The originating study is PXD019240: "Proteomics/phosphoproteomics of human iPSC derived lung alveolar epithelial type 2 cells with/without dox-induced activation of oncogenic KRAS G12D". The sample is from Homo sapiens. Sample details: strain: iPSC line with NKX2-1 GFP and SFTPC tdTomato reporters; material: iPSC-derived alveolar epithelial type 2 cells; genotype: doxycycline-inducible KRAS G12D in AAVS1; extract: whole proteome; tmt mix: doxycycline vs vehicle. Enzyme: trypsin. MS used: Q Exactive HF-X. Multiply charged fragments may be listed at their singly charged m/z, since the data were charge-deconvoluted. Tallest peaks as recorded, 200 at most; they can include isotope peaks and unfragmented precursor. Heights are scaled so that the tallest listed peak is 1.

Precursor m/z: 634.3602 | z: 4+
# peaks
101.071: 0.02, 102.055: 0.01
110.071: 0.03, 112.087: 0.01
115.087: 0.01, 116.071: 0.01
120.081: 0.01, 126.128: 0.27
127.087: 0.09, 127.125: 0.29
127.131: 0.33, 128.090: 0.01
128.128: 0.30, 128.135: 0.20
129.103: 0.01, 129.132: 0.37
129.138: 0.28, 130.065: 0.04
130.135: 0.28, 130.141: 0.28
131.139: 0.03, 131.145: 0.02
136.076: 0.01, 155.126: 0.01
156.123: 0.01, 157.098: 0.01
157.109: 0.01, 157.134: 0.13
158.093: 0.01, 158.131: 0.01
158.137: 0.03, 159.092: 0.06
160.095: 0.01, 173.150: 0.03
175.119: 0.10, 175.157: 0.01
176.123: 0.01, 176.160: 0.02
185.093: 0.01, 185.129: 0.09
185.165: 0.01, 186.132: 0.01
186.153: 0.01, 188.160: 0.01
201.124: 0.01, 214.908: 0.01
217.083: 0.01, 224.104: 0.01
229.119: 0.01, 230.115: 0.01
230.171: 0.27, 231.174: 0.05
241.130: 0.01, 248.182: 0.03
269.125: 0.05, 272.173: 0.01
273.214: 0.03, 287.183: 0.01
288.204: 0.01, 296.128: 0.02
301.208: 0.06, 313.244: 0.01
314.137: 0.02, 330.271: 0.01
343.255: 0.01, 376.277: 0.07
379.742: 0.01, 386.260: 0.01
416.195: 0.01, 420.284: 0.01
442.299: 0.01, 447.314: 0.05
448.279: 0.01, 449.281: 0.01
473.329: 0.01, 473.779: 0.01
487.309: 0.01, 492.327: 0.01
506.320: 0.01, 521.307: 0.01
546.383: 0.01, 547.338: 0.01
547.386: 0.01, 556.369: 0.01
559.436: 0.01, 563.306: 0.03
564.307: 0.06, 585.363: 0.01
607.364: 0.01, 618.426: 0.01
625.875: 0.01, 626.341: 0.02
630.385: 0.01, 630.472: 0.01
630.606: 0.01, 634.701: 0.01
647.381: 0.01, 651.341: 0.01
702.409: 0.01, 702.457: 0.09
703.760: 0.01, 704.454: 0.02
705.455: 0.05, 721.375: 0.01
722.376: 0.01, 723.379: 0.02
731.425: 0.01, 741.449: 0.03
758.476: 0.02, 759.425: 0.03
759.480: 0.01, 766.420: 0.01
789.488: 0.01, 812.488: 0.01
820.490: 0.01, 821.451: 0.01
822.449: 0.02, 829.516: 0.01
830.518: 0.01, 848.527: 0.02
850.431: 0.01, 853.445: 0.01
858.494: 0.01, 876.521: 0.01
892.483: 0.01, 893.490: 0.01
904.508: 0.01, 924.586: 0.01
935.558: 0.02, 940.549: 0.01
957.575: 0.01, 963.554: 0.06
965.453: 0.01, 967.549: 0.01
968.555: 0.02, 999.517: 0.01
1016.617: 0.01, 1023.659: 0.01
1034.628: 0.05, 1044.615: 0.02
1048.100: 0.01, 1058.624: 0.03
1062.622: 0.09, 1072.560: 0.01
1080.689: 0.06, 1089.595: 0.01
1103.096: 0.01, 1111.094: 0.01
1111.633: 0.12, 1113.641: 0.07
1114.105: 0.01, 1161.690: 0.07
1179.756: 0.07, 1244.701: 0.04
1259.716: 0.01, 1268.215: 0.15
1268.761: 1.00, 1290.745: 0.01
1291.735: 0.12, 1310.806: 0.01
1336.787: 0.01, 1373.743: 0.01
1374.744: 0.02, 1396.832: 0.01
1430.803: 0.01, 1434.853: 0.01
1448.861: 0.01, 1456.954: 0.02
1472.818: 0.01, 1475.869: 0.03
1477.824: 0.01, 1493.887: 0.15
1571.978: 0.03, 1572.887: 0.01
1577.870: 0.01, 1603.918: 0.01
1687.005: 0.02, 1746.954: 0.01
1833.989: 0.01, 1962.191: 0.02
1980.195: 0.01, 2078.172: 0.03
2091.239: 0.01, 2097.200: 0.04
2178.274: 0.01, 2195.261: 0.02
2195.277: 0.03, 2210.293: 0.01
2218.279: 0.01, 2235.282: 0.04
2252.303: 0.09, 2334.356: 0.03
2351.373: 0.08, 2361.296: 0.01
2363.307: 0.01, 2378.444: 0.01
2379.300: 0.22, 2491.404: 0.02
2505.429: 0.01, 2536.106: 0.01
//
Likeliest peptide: [TMT6plex]-K[TMT6plex]DSSSVVEWTQAPK[TMT6plex]ER (prob. 90%)
Mods: a TMT 6/10/11-plex tag on the N-terminus, a TMT 6/10/11-plex tag on K1 and a TMT 6/10/11-plex tag on K14
Chemical formula: C103[13C]12H187N26[15N]3O34
Calculated monoisotopic mass: 2533.4109 Da
Backbone bonds with an ion: 12 of 15
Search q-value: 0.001
Protein match: TBC1 domain family member 15 (TBC1D15, Q8TC07)
Species: Homo sapiens
Observed mass: 2533.412 Da
Order taken from the database: K1-D2, P13-E15
Peak labels: 101.071 immonium Q, 102.055 immonium E, 112.087 immonium R-NH3, 126.128 tag reporter, 127.125 tag reporter, 127.131 tag reporter, 128.128 tag reporter, 128.135 tag reporter, 129.132 tag reporter, 129.138 tag reporter, 130.135 tag reporter, 130.141 tag reporter, 131.139 tag reporter, 131.145 tag reporter, 157.109 y1-H2O, 158.093 y1-NH3, 159.092 immonium W, 160.095 immonium W M+1, 175.119 y1, 176.123 y1 M+1, 230.171 tag ion, 231.174 tag ion M+1, 379.742 y4^2, 559.436 a1, 702.457 b2, 741.449 y4-NH3, 758.476 y4, 759.480 y4 M+1, 789.488 b3, 812.488 y5-NH3, 821.451 y12-NH3^2, 829.516 y5, 830.518 y5 M+1, 848.527 a4, 876.521 b4, 935.558 a5, 940.549 y6-NH3, 957.575 y6, 963.554 b5, 1034.628 a6, 1044.615 b6-H2O, 1058.624 y7, 1062.622 b6, 1161.690 b7, 1244.701 y8, 1290.745 b8, 1373.743 y9, 1472.818 y10, 1577.870 b10